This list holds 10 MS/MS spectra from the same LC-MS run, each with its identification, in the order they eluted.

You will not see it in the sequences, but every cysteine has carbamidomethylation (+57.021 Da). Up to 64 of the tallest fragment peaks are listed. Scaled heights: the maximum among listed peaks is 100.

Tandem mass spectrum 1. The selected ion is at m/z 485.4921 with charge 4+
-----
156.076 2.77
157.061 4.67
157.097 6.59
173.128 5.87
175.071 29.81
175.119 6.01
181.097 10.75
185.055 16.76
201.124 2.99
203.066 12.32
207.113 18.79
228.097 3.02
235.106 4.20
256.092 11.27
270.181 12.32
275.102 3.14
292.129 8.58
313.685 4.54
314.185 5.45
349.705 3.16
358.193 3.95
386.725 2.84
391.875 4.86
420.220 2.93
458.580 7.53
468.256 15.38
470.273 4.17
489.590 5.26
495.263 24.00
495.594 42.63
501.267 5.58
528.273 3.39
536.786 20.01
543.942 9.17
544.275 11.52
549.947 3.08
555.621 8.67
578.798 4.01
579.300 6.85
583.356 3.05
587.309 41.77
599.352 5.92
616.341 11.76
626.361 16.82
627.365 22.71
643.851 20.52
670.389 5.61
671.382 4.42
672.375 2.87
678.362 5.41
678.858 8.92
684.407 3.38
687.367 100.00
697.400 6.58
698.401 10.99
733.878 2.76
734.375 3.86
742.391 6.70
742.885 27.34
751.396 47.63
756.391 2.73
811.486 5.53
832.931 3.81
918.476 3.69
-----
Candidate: DSAYQSITHYRPVSASR as its M+1 isotope
Reliability: 0.90
Modifications: none
Molecular formula: C83H128N26O28
Intensity explained: 65%
Backbone bonds with an ion: 12 of 16
Species: Homo sapiens
Assigned peaks: 175.119 [y(1) +R], 420.220 [y(4) +SAS], 616.341 [y(6) +PV], 386.725 [y(7)(2+) +R], 468.256 [y(8)(2+) +Y], 536.786 [y(9)(2+) +H], 358.193 [y(9)(3+)], 587.309 [y(10)(2+) +T], 391.875 [y(10)(3+)], 643.851 [y(11)(2+) +I], 687.367 [y(12)(2+) +S], 458.580 [y(12)(3+)], 751.396 [y(13)(2+) +Q], 501.267 [y(13)(3+)], 832.931 [y(14)(2+) +Y], 555.621 [y(14)(3+)], 579.300 [y(15)(3+) +A], 203.066 [b(2) +DS], 918.476 [y(8)-17], 528.273 [y(9)-17(2+)], 578.798 [y(10)-17(2+)], 678.362 [y(12)-18(2+)], 678.858 [y(12)-17(2+)], 742.391 [y(13)-18(2+)], 742.885 [y(13)-17(2+)], 185.055 [b(2)-18], 256.092 [b(3)-18], 175.071 [a(2)], 173.128 [internal-SI-28], 201.124 [internal-SI], 207.113 [internal-AY-28], 235.106 [internal-AY], 292.129 [internal-YQ]

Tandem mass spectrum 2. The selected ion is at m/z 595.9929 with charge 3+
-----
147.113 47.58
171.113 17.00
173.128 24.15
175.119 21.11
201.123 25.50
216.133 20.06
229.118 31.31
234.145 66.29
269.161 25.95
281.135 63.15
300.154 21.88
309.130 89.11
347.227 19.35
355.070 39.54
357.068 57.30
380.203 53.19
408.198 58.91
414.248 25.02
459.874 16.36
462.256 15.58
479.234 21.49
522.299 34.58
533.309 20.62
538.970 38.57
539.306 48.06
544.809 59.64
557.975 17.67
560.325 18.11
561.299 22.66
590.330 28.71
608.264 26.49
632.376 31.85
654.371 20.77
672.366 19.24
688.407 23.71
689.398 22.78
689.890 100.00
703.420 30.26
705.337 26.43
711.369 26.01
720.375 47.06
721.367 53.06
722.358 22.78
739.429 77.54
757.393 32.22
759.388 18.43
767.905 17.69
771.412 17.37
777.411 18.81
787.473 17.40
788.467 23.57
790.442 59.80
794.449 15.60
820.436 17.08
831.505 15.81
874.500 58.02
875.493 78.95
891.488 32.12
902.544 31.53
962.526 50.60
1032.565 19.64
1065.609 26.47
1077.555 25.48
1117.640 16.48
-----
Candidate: GGGHVAQ[Deamidated]IYAIRQSISK
Reliability: 0.99
Modifications: deamidation on Q7
Molecular formula: C78H128N24O24
Intensity explained: 47%
Backbone bonds with an ion: 11 of 16
Species: Homo sapiens
Assigned peaks: 147.113 [y(1) +K], 234.145 [y(2) +S], 347.227 [y(3) +I], 831.505 [y(7)], 902.544 [y(8) +A], 1065.609 [y(9) +Y], 533.309 [y(9)(2+)], 654.371 [y(11)(2+) +Q[Deamidated]I], 689.890 [y(12)(2+) +A], 739.429 [y(13)(2+) +V], 538.970 [y(14)(3+) +H], 557.975 [y(15)(3+) +G], 309.130 [b(4)], 408.198 [b(5) +V], 479.234 [b(6) +A], 721.367 [b(8) +Q[Deamidated]I], 720.375 [b(14)(2+)], 820.436 [b(16)(2+) +IS], 216.133 [y(2)-18], 711.369 [b(14)-18(2+)], 767.905 [b(15)-18(2+)], 281.135 [a(4)], 380.203 [a(5)], 300.154 [internal-VAQ[Deamidated]], 539.306 [y(14)(3+) M+1]

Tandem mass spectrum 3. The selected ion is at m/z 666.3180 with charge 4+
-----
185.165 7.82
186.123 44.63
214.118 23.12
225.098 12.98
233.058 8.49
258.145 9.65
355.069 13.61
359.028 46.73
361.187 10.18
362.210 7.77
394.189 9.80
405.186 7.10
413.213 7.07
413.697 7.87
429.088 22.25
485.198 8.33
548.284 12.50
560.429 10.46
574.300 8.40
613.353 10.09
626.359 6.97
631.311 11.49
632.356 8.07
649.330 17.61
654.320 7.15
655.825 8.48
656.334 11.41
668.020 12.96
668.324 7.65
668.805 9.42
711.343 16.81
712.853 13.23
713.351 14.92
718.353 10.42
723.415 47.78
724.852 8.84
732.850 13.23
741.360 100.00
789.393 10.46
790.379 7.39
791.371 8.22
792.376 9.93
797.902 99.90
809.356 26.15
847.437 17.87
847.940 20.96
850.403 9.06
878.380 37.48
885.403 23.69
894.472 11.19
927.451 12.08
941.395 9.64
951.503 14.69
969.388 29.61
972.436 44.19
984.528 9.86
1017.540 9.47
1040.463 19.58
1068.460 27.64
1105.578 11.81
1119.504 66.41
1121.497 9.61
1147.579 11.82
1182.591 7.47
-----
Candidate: YRVETCCVIGNYYSLRSQHEK
Reliability: 0.99
Modifications: only the fixed ones
Molecular formula: C114H176N34O36S2
Intensity explained: 45%
Backbone bonds with an ion: 11 of 20
Species: Homo sapiens
Assigned peaks: 413.213 [y(3) +HEK], 984.528 [y(8)], 1147.579 [y(9) +Y], 574.300 [y(9)(2+)], 655.825 [y(10)(2+) +Y], 712.853 [y(11)(2+) +N], 741.360 [y(12)(2+) +G], 797.902 [y(13)(2+) +I], 847.437 [y(14)(2+) +V], 927.451 [y(15)(2+) +C], 548.284 [b(4)], 649.330 [b(5) +T], 809.356 [b(6) +C], 405.186 [b(6)(2+)], 969.388 [b(7) +C], 485.198 [b(7)(2+)], 1068.460 [b(8) +V], 258.145 [y(2)-18], 732.850 [y(12)-17(2+)], 789.393 [y(13)-17(2+)], 631.311 [b(5)-18], 941.395 [a(7)], 1040.463 [a(8)], 713.351 [y(11)(2+) M+1], 847.940 [y(14)(2+) M+1]

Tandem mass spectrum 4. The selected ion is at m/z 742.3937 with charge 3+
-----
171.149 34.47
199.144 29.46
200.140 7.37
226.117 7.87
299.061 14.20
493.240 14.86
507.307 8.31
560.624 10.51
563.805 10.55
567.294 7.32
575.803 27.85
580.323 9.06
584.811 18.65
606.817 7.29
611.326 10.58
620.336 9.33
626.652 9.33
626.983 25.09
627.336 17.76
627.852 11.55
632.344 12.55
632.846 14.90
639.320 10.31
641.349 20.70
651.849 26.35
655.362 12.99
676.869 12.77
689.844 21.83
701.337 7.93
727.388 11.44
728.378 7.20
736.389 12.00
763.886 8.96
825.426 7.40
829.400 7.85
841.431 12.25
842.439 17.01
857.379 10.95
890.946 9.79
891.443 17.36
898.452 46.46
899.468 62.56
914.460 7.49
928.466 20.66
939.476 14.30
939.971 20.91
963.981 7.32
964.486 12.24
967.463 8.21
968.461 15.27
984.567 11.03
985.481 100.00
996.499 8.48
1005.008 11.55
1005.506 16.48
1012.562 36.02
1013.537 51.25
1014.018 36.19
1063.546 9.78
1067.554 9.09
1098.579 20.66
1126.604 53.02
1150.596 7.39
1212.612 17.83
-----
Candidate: VVVVRCEGINISGNFYRNK as its M+1 isotope
Reliability: 0.90
Modifications: only the fixed ones
Molecular formula: C97H158N30O28S
Intensity explained: 53%
Backbone bonds with an ion: 12 of 18
Species: Homo sapiens
Assigned peaks: 580.323 [y(4)], 727.388 [y(5) +F], 841.431 [y(6) +N], 898.452 [y(7) +G], 985.481 [y(8) +S], 493.240 [y(8)(2+)], 1098.579 [y(9) +I], 1212.612 [y(10) +N], 606.817 [y(10)(2+)], 914.460 [y(15)(2+)], 963.981 [y(16)(2+) +V], 199.144 [b(2) +VV], 842.439 [b(7)], 899.468 [b(8) +G], 1012.562 [b(9) +I], 1126.604 [b(10) +N], 563.805 [b(10)(2+)], 620.336 [b(11)(2+) +I], 967.463 [y(8)-18], 968.461 [y(8)-17], 1005.008 [y(17)-17(2+)], 825.426 [b(7)-17], 655.362 [b(12)-17(2+)], 171.149 [a(2)], 984.567 [a(9)], 736.389 [precursor-17(3+)], 964.486 [y(16)(2+) M+1], 1005.506 [y(17)-17(2+) M+1]

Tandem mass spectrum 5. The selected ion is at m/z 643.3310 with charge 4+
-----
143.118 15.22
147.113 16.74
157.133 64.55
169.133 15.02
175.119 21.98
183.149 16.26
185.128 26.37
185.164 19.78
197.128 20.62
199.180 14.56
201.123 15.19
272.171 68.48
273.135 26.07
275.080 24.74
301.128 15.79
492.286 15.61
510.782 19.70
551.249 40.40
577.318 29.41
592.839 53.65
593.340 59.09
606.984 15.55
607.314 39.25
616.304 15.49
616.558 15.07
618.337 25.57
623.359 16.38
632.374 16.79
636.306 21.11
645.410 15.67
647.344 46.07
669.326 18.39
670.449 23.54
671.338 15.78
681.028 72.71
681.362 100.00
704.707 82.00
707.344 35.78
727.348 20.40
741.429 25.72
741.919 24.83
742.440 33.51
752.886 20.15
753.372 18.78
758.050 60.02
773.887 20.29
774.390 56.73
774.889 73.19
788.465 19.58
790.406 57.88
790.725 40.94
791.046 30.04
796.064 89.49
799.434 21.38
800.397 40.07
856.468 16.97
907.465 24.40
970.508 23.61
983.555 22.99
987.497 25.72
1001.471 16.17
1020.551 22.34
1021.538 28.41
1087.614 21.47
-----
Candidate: AINCATSGVVGLVNCLRREPGGNR
Reliability: 0.90
Modifications: only the fixed ones
Molecular formula: C104H180N38O34S2
Intensity explained: 33%
Backbone bonds with an ion: 7 of 23
Species: Homo sapiens
Assigned peaks: 175.119 [y(1) +R], 618.337 [y(17)(3+)], 970.508 [y(18)(2+) +S], 647.344 [y(18)(3+)], 681.028 [y(19)(3+) +T], 704.707 [y(20)(3+) +A], 758.050 [y(21)(3+) +C], 796.064 [y(22)(3+) +N], 185.128 [b(2) +AI], 790.406 [y(14)-18(2+)], 157.133 [a(2)], 681.362 [y(19)(3+) M+1]

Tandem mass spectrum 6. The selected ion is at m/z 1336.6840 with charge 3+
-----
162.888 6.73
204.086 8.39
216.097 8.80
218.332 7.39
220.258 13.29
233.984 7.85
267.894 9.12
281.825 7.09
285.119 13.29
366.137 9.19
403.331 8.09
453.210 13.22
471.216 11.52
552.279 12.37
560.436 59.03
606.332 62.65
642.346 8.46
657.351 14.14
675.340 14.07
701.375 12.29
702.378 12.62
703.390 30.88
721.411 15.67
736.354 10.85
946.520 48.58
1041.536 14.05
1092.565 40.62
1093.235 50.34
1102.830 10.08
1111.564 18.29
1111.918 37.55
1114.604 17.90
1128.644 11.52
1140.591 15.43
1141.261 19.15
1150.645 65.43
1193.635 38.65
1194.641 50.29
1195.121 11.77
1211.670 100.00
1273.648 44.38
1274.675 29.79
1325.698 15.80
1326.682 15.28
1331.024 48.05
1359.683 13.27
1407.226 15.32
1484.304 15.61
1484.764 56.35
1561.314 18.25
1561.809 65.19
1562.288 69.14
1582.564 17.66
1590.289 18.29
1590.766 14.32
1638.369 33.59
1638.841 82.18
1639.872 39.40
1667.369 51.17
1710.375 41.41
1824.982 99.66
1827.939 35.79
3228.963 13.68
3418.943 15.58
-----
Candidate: SQSVSVSGPGPGPGPGLCPGPNVLLNQQNPPAPQPQHLAR as its M+1 isotope
Reliability: 0.90
Modifications: only the fixed ones
Molecular formula: C173H276N54O54S
Intensity explained: 36%
Backbone bonds with an ion: 13 of 39
Species: Homo sapiens
Assigned peaks: 721.411 [y(6)], 946.520 [y(8) +PQ], 1114.604 [y(10) +PA], 1211.670 [y(11) +P], 606.332 [y(11)(2+)], 1325.698 [y(12) +N], 1193.635 [y(22)(2+)], 1273.648 [y(23)(2+) +C], 1407.226 [y(26)(2+) +PGL], 1561.314 [y(30)(2+)], 1638.369 [y(32)(2+) +PG], 1710.375 [y(34)(2+) +SG], 216.097 [b(2) +SQ], 675.340 [b(7)], 1194.641 [y(11)-17], 285.119 [b(3)-18], 471.216 [b(5)-18], 701.375 [internal-PQPQHL], 702.378 [internal-PQPQHL M+1], 1561.809 [y(30)(2+) M+1]

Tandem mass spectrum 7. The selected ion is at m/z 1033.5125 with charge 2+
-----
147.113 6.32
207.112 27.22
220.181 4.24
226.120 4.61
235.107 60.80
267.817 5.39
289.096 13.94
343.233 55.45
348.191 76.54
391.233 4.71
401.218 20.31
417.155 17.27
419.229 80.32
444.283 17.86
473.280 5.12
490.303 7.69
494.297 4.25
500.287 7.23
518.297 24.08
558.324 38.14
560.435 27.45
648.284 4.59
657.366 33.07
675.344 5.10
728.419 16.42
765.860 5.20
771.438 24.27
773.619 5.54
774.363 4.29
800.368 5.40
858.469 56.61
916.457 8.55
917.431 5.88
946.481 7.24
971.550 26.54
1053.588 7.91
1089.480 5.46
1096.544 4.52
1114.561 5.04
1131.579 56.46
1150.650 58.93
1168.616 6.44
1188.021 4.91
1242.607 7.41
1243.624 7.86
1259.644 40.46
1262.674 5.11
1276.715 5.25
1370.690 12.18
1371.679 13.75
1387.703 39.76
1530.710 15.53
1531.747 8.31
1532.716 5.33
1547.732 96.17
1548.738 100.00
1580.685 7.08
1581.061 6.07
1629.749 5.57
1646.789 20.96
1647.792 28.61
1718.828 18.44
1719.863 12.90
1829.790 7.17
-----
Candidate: SFLAVCQQCLSNVNTPVK as its M+1 isotope
Reliability: 0.90
Modifications: only the fixed ones
Molecular formula: C88H145N25O28S2
Intensity explained: 74%
Backbone bonds with an ion: 14 of 17
Species: Homo sapiens
Assigned peaks: 147.113 [y(1) +K], 343.233 [y(3) +PV], 444.283 [y(4) +T], 558.324 [y(5) +N], 771.438 [y(7) +NV], 858.469 [y(8) +S], 971.550 [y(9) +L], 1131.579 [y(10) +C], 1259.644 [y(11) +Q], 1387.703 [y(12) +Q], 1547.732 [y(13) +C], 774.363 [y(13)(2+)], 1646.789 [y(14) +V], 235.107 [b(2) +SF], 348.191 [b(3) +L], 419.229 [b(4) +A], 518.297 [b(5) +V], 1114.561 [y(10)-17], 1242.607 [y(11)-17], 1530.710 [y(13)-17], 765.860 [y(13)-17(2+)], 1629.749 [y(14)-17], 401.218 [b(4)-18], 500.287 [b(5)-18], 207.112 [a(2)], 391.233 [a(4)], 490.303 [a(5)], 289.096 [internal-CQ], 417.155 [internal-CQQ], 1548.738 [y(13) M+1], 1647.792 [y(14) M+1]

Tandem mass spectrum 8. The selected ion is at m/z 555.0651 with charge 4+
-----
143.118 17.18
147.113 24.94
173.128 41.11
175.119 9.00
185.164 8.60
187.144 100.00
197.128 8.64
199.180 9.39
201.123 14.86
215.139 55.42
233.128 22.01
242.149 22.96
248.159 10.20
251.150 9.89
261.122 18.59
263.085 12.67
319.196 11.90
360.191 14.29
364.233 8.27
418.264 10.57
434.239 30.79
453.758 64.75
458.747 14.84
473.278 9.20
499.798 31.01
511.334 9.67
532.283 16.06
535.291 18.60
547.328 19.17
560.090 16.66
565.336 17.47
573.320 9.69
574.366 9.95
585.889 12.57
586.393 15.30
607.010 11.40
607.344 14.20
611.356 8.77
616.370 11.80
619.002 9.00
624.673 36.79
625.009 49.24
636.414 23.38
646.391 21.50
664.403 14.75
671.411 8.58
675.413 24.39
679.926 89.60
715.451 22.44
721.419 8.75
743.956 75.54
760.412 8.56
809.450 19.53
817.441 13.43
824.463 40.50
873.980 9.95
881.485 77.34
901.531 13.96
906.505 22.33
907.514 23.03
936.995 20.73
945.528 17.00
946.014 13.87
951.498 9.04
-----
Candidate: TLIQN[Deamidated]CGASTIRLLTSLRAK
Reliability: 0.95
Modifications: deamidation on N5
Molecular formula: C94H169N29O30S
Intensity explained: 42%
Backbone bonds with an ion: 10 of 19
Species: Homo sapiens
Assigned peaks: 147.113 [y(1) +K], 574.366 [y(5)], 675.413 [y(6) +T], 585.889 [y(10)(2+)], 636.414 [y(11)(2+) +T], 679.926 [y(12)(2+) +S], 715.451 [y(13)(2+) +A], 743.956 [y(14)(2+) +G], 881.485 [y(16)(2+) +N[Deamidated]C], 215.139 [b(2) +TL], 201.123 [y(2)-17], 671.411 [y(12)-17(2+)], 936.995 [y(17)-17(2+)], 197.128 [b(2)-18], 187.144 [a(2)], 242.149 [internal-IQ], 586.393 [y(10)(2+) M+1]

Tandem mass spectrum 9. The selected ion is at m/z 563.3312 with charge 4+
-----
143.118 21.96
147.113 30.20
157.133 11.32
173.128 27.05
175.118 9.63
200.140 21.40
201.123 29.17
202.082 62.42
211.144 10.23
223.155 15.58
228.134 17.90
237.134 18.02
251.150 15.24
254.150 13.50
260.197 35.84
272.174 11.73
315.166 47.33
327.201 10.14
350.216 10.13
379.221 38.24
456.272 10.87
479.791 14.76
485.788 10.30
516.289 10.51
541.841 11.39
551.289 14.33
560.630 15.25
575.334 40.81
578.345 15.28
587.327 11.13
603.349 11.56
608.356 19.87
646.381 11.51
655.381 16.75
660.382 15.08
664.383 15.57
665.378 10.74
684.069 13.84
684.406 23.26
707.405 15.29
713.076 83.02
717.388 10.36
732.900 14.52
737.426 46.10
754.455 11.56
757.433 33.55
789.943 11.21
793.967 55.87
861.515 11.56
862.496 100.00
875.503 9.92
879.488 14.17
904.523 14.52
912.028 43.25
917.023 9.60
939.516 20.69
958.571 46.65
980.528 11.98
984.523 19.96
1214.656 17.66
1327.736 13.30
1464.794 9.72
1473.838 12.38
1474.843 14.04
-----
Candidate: ISNIVHISNLVRPFTLGQ[Deamidated]LK
Reliability: 0.95
Modifications: deamidation on Q18
Molecular formula: C103H172N28O28
Intensity explained: 58%
Backbone bonds with an ion: 9 of 19
Species: Homo sapiens
Assigned peaks: 147.113 [y(1) +K], 260.197 [y(2) +L], 1473.838 [y(13)], 737.426 [y(13)(2+)], 793.967 [y(14)(2+) +I], 862.496 [y(15)(2+) +H], 575.334 [y(15)(3+)], 912.028 [y(16)(2+) +V], 608.356 [y(16)(3+)], 684.069 [y(18)(3+) +NI], 713.076 [y(19)(3+) +S], 201.123 [b(2) +IS], 315.166 [b(3) +N], 664.383 [b(6) +IVH], 173.128 [a(2)], 200.140 [internal-NI-28], 202.082 [internal-SN], 223.155 [internal-HI-28], 228.134 [internal-NI], 237.134 [internal-VH], 251.150 [internal-HI], 327.201 [internal-NIV], 350.216 [internal-IVH], 684.406 [y(18)(3+) M+1], 1474.843 [y(13) M+1]

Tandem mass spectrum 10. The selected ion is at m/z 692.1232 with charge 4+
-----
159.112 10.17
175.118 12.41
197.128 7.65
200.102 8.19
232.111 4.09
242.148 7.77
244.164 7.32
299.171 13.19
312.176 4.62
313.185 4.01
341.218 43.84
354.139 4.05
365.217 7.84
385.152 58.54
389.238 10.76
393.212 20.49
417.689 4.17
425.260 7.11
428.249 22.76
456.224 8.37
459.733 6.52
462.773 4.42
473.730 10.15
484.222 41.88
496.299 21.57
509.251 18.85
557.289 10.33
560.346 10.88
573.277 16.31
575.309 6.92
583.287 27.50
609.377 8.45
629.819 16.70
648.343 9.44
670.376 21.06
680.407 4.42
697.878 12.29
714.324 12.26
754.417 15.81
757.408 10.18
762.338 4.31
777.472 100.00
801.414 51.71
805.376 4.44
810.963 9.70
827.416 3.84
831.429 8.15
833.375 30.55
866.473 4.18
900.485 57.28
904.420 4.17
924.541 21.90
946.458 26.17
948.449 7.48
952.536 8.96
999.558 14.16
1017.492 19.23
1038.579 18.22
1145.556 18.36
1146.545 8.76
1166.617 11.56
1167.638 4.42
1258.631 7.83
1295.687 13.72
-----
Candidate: SVQRCMALAQLLVEQNFPAIAIHR
Reliability: 0.99
Modifications: only the fixed ones
Molecular formula: C121H201N37O33S2
Intensity explained: 48%
Backbone bonds with an ion: 17 of 23
Species: Homo sapiens
Assigned peaks: 175.118 [y(1) +R], 312.176 [y(2) +H], 425.260 [y(3) +I], 496.299 [y(4) +A], 609.377 [y(5) +I], 680.407 [y(6) +A], 777.472 [y(7) +P], 389.238 [y(7)(2+)], 924.541 [y(8) +F], 462.773 [y(8)(2+)], 1038.579 [y(9) +N], 1295.687 [y(11) +EQ], 648.343 [y(11)(2+)], 697.878 [y(12)(2+) +V], 754.417 [y(13)(2+) +L], 810.963 [y(14)(2+) +L], 762.338 [b(6)], 833.375 [b(7) +A], 946.458 [b(8) +L], 473.730 [b(8)(2+)], 1017.492 [b(9) +A], 509.251 [b(9)(2+)], 1145.556 [b(10) +Q], 573.277 [b(10)(2+)], 1258.631 [b(11) +L], 629.819 [b(11)(2+)], 575.309 [y(10)-17(2+)], 866.473 [y(15)-17(2+)], 159.112 [a(2)], 805.376 [a(7)], 200.102 [internal-AQ], 242.148 [internal-QL], 313.185 [internal-LAQ]

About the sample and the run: The origin of the sample is Homo sapiens. Protein cleavage by trypsin. Ion dissociation was performed by HCD.